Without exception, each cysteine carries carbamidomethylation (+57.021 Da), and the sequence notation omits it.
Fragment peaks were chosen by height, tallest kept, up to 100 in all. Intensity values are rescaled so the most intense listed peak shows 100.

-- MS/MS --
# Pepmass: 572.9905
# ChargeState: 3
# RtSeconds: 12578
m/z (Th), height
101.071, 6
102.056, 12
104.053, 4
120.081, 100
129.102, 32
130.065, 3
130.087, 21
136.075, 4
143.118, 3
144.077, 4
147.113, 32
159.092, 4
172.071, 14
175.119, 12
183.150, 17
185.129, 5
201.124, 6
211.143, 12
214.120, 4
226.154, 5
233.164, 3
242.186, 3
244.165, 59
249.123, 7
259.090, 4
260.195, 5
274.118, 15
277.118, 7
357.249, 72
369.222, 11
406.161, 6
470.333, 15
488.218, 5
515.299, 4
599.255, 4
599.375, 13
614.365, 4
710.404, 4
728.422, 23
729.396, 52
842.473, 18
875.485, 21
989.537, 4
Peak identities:
- 147.113: y1
- 260.195: y2
- 357.249: y3
- 470.333: y4
- 599.375: y5
- 728.422: y6
- 875.485: y7
- 242.186: b2
- 515.299: b4
- 614.365: b5
- 729.396: b6
- 842.473: b7
- 989.537: b8
- 129.102: y1-H2O
- 130.087: y1-NH3
- 710.404: y6-H2O
- 183.150: internal-IP-CO
- 201.124: internal-LS
- 211.143: internal-IP
- 249.123: internal-FE-CO
- 259.090: internal-EE
- 274.118: internal-SW
- 277.118: internal-FE
- 406.161: internal-FEE
- 102.056: E immonium
- 120.081: F immonium
- 159.092: W immonium
Top hit: KLSWVDIFEEIPIK
Conf.: almost certain
Modified residues: none
Calculated monoisotopic mass: 1715.9498 Da
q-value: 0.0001
Observed mass: 1715.950 Da
Stretches of unproven order: K1-L2, S3-W4

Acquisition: Protein digestion was performed with trypsin. Instrument of acquisition: Q Exactive.